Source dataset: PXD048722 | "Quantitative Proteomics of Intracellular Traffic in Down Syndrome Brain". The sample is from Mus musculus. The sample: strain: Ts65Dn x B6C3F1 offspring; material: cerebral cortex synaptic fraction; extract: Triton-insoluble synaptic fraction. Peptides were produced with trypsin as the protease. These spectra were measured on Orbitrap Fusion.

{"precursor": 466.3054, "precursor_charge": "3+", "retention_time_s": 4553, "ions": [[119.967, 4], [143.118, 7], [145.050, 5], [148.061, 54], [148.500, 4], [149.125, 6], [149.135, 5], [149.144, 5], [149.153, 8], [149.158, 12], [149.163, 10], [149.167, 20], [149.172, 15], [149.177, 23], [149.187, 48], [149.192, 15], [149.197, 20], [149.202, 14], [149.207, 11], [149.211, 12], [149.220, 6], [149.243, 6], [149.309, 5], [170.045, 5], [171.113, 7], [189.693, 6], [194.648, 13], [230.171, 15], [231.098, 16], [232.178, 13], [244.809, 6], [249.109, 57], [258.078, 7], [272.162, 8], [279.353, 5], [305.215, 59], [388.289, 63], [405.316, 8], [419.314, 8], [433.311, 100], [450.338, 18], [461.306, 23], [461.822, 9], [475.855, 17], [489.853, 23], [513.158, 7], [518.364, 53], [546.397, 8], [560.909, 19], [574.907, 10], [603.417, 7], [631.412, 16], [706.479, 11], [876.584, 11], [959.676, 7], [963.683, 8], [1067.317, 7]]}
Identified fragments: 148.061 y1 | 249.109 y2 | 433.311 b1 | 489.853 b3(2+) | 518.364 b4(2+) | 574.907 b5(2+) | 231.098 y2-18 | 405.316 a1 | 272.162 internal GLT | 603.417 internal K(+304.21)LG | 305.215 tag ion
Best candidate: (+304.21)-KK(+304.21)LGLTE
Match probability: 0.70